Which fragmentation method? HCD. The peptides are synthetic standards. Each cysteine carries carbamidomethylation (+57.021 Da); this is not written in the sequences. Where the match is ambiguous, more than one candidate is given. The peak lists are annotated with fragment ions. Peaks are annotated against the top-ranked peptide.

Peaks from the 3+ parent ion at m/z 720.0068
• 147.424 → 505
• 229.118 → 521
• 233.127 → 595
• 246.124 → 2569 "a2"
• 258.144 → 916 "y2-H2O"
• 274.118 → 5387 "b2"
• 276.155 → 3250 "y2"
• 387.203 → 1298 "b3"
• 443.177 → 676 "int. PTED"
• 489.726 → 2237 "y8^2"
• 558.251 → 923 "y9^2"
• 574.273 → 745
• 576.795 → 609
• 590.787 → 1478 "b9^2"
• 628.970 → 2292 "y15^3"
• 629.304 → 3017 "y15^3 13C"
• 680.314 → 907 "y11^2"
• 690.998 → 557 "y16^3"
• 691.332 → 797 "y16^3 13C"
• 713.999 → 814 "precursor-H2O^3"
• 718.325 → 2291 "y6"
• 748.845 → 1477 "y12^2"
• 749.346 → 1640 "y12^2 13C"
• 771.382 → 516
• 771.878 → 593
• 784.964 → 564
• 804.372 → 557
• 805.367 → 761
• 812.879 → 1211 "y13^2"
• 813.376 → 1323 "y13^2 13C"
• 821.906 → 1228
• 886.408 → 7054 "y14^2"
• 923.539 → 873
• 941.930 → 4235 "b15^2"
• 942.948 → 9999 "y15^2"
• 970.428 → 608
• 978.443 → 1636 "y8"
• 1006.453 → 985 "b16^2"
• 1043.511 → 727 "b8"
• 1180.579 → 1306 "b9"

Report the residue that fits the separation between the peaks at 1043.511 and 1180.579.
The gap amounts to 137.068; the matching residue is histidine (H) at residue mass 137.059.

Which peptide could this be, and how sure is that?
SWLFQHLMHPYPTEDEK
P(correct): 0.99
Other possibilities: nothing close